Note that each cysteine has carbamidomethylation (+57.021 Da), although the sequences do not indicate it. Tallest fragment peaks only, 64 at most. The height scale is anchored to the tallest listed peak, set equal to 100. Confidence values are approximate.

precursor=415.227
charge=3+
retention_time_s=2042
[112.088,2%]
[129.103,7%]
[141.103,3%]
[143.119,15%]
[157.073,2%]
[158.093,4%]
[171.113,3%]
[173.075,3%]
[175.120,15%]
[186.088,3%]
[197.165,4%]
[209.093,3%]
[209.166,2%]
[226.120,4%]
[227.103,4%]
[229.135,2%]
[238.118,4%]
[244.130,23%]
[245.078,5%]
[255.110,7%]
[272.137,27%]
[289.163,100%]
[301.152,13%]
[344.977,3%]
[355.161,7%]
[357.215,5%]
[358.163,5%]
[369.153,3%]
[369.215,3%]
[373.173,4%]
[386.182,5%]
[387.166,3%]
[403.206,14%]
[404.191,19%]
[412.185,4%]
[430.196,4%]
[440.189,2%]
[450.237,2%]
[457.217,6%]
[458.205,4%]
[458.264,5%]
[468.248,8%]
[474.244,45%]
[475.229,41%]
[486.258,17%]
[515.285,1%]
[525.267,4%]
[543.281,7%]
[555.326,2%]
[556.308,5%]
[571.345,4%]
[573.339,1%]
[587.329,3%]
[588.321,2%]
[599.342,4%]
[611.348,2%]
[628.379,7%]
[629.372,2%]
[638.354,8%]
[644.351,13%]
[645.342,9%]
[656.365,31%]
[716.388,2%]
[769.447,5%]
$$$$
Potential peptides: {"KDEILGIAN(+0.98)NR": 0.99}
Matched intensity: 67%; Protein match: Fermitin family homolog 3 (FERMT3, Q86UX7); Measured neutral mass: 1242.659 Da; Order not fixed by the main ion series: K1-D2
Fragment matches:
175.120 y1
289.163 y2
404.191 y3
475.229 y4
238.118 y4 2+
244.130 b2
373.173 b3
486.258 b4
599.342 b5
656.365 b6
769.447 b7
158.093 y1-NH3
272.137 y2-NH3
386.182 y3-H2O
387.166 y3-NH3
457.217 y4-H2O
458.205 y4-NH3
226.120 b2-H2O
227.103 b2-NH3
355.161 b3-H2O
468.248 b4-H2O
638.354 b6-H2O
458.264 a4
571.345 a5
143.119 LG-CO internal
171.113 LG internal
245.078 DE internal
358.163 DEI internal
112.088 imm R-NH3

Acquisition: Derived from Homo sapiens. Protein digestion was performed with trypsin. Peptide fragmentation: HCD.